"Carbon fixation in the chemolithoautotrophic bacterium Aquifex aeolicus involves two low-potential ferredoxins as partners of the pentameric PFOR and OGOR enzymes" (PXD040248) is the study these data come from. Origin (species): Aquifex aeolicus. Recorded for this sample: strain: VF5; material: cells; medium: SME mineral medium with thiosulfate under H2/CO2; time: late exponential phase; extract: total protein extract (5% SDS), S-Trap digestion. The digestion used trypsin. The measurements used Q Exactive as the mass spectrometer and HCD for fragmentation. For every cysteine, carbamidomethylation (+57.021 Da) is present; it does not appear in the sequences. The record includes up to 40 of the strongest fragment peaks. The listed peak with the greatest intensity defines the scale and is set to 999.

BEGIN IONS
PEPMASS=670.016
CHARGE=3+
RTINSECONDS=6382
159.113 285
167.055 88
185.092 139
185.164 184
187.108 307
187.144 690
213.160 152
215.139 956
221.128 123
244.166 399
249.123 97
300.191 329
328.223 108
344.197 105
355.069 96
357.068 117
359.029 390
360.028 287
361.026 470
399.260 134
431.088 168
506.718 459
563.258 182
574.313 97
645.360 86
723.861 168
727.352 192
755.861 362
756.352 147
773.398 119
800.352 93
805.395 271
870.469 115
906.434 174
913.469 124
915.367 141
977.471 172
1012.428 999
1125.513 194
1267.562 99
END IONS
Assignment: SVIVVGPELQM(+15.99)HQCGLPK - 90%
Modified residues: oxidation on M11
Molecular formula: C87H146N24O26S2
Matched intensity: 26%
Cleavages seen: 6 of 17
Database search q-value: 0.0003
Observed mass: 2007.026 Da
Fragment matches:
a2 159.113
b2 187.108
y2 244.166
b3 300.191
b4 399.260
y13-CH4SO²⁺ 723.861
y12²⁺ 727.352
y13²⁺ 755.861
y14-CH4SO²⁺ 773.398
y14²⁺ 805.395